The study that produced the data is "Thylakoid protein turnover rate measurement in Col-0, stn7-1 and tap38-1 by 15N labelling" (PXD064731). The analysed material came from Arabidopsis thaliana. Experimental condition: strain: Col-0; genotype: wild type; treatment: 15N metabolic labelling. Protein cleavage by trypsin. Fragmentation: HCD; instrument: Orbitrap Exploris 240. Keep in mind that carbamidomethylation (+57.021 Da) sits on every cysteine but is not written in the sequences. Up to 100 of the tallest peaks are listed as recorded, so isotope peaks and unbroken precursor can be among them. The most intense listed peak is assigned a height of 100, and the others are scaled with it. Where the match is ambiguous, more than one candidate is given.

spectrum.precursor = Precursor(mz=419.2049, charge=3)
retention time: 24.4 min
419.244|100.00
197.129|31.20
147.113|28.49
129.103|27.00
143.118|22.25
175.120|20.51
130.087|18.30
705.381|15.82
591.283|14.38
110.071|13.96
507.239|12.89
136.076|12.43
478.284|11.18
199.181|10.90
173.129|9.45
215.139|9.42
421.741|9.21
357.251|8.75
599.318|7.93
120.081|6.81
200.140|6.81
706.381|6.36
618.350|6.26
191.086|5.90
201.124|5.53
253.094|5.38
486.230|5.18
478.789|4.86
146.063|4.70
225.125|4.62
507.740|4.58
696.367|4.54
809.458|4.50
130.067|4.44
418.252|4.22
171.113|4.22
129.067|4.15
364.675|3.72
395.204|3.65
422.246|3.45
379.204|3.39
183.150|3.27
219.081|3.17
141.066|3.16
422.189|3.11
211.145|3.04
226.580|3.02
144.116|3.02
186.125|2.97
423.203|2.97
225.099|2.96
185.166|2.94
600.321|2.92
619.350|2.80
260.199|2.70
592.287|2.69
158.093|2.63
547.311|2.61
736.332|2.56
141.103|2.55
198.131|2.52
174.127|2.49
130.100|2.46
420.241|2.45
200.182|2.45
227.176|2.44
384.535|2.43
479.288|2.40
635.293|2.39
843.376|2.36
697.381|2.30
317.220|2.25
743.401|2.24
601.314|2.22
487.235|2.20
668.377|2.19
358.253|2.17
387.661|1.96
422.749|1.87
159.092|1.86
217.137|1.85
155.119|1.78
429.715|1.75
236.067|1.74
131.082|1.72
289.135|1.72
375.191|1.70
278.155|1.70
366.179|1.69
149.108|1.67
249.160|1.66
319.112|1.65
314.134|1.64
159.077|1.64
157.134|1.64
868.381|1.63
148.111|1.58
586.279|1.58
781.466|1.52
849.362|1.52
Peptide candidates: {"ELGLDHPDTMK": "99%"}
Elemental formula: C53H86N14O19S
Monoisotopic mass: 1254.5914 Da
Residues whose order the peaks leave open: E1-L2, G3-L4, P7-D8
Assigned peaks: imm. H (110.071), y1-H2O (129.103), y1-NH3 (130.087), y1 (147.113), a2 (215.139), b2-H2O (225.125), y2 (278.155), internal PDT (314.134), y6^2 (364.675), internal LDH (366.179), y3 (379.204), y7^2 (422.189), internal GLDH (423.203), y9^2 (507.239), y9^2+i (507.740), y5 (591.283), y5+i (592.287), y7 (843.376)